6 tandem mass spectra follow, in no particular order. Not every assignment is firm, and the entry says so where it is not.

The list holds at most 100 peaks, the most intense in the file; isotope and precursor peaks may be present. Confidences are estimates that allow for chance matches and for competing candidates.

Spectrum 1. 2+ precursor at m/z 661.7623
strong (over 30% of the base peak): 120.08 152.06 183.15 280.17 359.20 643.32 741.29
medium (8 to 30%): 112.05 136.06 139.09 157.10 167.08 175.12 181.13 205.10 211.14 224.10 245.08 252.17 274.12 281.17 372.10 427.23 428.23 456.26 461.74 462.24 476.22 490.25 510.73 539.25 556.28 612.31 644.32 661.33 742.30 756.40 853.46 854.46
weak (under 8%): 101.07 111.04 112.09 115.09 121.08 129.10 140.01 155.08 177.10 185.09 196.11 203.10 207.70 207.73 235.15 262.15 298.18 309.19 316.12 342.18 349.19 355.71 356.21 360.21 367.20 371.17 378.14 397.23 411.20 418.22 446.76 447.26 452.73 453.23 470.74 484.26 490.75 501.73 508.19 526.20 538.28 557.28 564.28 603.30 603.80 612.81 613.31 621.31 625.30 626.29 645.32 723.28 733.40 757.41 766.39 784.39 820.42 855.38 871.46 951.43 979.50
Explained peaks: 175.12 y1; 262.15 y2; 359.20 y3; 526.20 y4; 741.29 y6; 951.43 y8; 476.22 y8^2; 205.10 b2; 372.10 b3; 342.18 y3-NH3; 428.23 y4-H3PO4; 508.19 y4-H2O; 556.28 y5-H3PO4; 643.32 y6-H3PO4; 723.28 y6-H2O; 756.40 y7-H3PO4; 853.46 y8-H3PO4; 427.23 y8-H3PO4^2; 510.73 y9-H3PO4^2; 274.12 b3-H3PO4; 371.17 b4-H3PO4; 484.26 b5-H3PO4; 177.10 a2; 157.10 internal PS-CO; 167.08 internal PS-H2O; 183.15 internal PI-CO; 185.09 internal PS; 211.14 internal PI; 280.17 internal PIS-H2O; 298.18 internal PIS; 378.14 internal S[+79.9663]PI; 101.07 imm. Q; 112.09 imm. R-NH3; 120.08 imm. F; 121.08 imm. F+i; 281.17 internal PIS-H2O+i; 360.21 y3+i; 557.28 y5-H3PO4+i; 644.32 y6-H3PO4+i; 645.32 y6-H3PO4+2i; 742.30 y6+i; 757.41 y7-H3PO4+i; 854.46 y8-H3PO4+i
Likeliest peptide: FGS[+79.9663]PISQS[+79.9663]PSR (confidence 99%)
Bond coverage: 7 of 10 | Order taken from the database: F1-G2, P4-I5, S6-Q7

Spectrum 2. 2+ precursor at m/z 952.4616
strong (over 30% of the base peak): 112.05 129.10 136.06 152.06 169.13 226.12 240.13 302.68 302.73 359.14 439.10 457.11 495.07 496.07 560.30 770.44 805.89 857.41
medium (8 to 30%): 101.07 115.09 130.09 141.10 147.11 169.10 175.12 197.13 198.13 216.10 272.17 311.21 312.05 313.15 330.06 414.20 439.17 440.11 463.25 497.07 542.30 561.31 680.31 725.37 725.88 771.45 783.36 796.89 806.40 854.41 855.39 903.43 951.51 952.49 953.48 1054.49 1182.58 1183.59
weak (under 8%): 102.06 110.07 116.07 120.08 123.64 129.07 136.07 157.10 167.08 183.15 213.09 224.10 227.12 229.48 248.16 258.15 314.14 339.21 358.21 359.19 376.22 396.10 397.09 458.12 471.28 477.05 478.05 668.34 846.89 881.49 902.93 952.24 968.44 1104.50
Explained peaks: 147.11 y1; 248.16 y2; 376.22 y3; 463.25 y4; 560.30 y5; 770.44 y7; 783.36 y14^2; 240.13 b3; 339.21 b4; 129.10 y1-H2O; 130.09 y1-NH3; 359.19 y3-NH3; 542.30 y5-H2O; 115.09 a2; 311.21 a4; 101.07 imm. Q; 561.31 y5+i; 771.45 y7+i
Likeliest peptide: AAPVPQSS[+79.9663]TSQPLPSQTK (confidence 40%); AAPVPQS[+79.9663]STSQPLPSQTK (confidence 25%); AAPVPQSST[+79.9663]SQPLPSQTK (confidence 10%); AAPVPQSSTS[+79.9663]QPLPSQTK (confidence 10%)

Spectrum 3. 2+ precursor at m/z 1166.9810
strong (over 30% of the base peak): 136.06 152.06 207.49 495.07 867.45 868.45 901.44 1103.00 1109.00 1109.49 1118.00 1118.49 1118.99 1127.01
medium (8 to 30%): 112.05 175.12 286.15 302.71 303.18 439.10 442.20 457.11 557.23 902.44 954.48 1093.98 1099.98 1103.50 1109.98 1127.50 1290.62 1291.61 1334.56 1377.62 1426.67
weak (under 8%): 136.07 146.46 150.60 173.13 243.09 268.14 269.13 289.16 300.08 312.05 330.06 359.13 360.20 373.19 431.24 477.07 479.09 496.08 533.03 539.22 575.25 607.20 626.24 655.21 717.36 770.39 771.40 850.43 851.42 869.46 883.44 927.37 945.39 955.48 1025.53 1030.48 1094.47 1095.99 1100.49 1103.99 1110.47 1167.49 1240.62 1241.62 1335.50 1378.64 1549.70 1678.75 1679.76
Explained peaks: 175.12 y1; 303.18 y2; 717.36 y6; 901.44 y8; 1030.48 y9; 1290.62 y11; 1377.62 y12; 1549.70 y14; 1678.75 y15; 286.15 b2; 373.19 b3; 655.21 b5; 883.44 y8-H2O; 268.14 b2-H2O; 269.13 b2-NH3; 442.20 b4-H3PO4; 557.23 b5-H3PO4; 945.39 b9-H3PO4; 1334.56 b12-H3PO4; 1118.00 prec-H3PO4^2; 136.07 imm. Y; 1118.49 prec-H3PO4^2+i; 1118.99 prec-H3PO4^2+2i; 1291.61 y11+i; 1679.76 y15+i
Likeliest peptide: ERSS[+79.9663]DETASPYEPSPTSEQR (confidence 65%); ERS[+79.9663]SDETASPYEPSPTSEQR (confidence 35%)

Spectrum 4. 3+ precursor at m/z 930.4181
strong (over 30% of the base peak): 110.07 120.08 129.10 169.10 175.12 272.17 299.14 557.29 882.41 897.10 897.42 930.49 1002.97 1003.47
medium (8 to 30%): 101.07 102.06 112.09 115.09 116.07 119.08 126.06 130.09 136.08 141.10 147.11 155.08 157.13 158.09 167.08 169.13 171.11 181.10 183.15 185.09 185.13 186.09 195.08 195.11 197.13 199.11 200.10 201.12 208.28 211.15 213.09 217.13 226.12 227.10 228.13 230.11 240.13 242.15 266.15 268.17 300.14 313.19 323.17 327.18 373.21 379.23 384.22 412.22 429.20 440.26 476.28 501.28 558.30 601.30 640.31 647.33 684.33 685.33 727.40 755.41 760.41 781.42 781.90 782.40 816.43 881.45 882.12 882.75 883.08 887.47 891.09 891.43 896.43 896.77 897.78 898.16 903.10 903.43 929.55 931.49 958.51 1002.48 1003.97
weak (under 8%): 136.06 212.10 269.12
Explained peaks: 175.12 y1; 816.43 y8; 887.47 y9; 958.51 y10; 158.09 y1-NH3; 102.06 imm. E; 112.09 imm. R-NH3; 120.08 imm. F
Likeliest peptide: T[+79.9663]NSGLGAFPSEM[+15.9949]TEAELAAANASLNAR (confidence 35%); TNS[+79.9663]GLGAFPSEM[+15.9949]TEAELAAANASLNAR (confidence 10%); TNSGLGAFPS[+79.9663]EM[+15.9949]TEAELAAANASLNAR (confidence 5%); TNSGLGAFPSEM[+15.9949]T[+79.9663]EAELAAANASLNAR (confidence 5%)

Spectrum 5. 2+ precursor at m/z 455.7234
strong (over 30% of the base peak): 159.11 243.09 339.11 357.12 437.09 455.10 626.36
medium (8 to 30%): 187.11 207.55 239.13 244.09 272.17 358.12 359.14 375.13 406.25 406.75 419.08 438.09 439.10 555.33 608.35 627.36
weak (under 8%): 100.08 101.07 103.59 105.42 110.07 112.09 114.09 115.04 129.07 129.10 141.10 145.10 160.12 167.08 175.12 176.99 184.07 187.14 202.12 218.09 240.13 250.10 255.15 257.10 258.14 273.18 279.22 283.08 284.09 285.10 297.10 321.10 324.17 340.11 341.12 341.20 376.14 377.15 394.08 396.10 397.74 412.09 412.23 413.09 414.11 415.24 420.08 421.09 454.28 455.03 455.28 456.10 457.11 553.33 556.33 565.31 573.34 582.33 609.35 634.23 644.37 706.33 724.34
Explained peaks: 175.12 y1; 272.17 y2; 724.34 y6; 187.11 b2; 258.14 b3; 255.15 y2-NH3; 341.20 y3-H2O; 454.28 y4-H2O; 555.33 y5-H3PO4; 626.36 y6-H3PO4; 706.33 y6-H2O; 240.13 b3-H2O; 159.11 a2; 112.09 imm. R-NH3; 160.12 a2+i; 273.18 y2+i; 455.28 y4-H2O+i; 556.33 y5-H3PO4+i; 627.36 y6-H3PO4+i
Likeliest peptide: SVAT[+79.9663]LSPR (confidence 60%); SVATLS[+79.9663]PR (confidence 35%)

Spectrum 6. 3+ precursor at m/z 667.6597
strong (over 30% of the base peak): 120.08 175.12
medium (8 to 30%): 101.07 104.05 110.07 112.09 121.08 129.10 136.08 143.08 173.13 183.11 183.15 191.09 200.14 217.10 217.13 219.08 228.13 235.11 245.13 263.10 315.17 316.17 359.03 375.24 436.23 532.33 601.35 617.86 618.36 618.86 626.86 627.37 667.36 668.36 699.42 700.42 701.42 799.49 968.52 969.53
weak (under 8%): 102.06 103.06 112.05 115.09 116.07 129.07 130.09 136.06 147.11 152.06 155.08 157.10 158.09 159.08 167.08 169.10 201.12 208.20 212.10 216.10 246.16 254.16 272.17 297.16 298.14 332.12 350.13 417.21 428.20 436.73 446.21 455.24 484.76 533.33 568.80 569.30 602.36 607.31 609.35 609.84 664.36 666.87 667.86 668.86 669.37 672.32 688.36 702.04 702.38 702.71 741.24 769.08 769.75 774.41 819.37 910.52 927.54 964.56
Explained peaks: 175.12 y1; 532.33 y4; 228.13 b2; 315.17 b3; 446.21 b4; 158.09 y1-NH3; 601.35 y5-H3PO4; 700.42 y6-H3PO4; 799.49 y7-H3PO4; 927.54 y8-H3PO4; 297.16 b3-H2O; 298.14 b3-NH3; 428.20 b4-H2O; 672.32 b6-H2O; 101.07 a1; 200.14 a2; 316.17 internal PFA; 104.05 imm. M; 112.09 imm. R-NH3; 120.08 imm. F; 121.08 imm. F+i; 533.33 y4+i; 701.42 y6-H3PO4+i
Likeliest peptide: QVSMPFASQQVVS[+79.9663]PFLR (confidence 99%)
Bond coverage: 5 of 16 | Order taken from the database: Q1-V2, P5-S13, P14-L16

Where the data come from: Sample: Neurospora crassa. enzyme=trypsin. Instrument of acquisition: Q Exactive.